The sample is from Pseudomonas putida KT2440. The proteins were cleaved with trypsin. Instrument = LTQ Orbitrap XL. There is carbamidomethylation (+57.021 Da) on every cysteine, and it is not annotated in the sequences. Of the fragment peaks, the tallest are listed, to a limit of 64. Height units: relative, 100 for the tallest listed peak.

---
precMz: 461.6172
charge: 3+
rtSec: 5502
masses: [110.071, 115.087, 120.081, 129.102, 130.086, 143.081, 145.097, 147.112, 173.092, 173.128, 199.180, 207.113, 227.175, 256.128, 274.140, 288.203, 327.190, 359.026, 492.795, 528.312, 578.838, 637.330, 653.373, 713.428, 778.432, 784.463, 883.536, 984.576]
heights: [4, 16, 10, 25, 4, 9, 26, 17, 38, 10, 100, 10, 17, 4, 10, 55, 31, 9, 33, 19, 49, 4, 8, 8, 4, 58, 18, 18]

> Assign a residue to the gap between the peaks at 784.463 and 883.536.
The difference is 99.073, which corresponds to valine (V), residue mass 99.068.

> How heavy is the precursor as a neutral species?
Neutral mass = 3 × (m/z − 1.00728) = 1381.830 Da.

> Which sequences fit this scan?
LLTATVAERPLAK - 0.99

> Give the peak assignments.
y1 147.112
y6 713.428
y7 784.463
y8 883.536
y9 984.576
y9 2+ 492.795
y10 2+ 528.312
y11 2+ 578.838
b2 227.175
y1-H2O 129.102
y1-NH3 130.086
a2 199.180
int. TA-CO 145.097
int. TA 173.092
int. TAT-H2O 256.128
int. TAT 274.140

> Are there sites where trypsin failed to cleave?
It has none.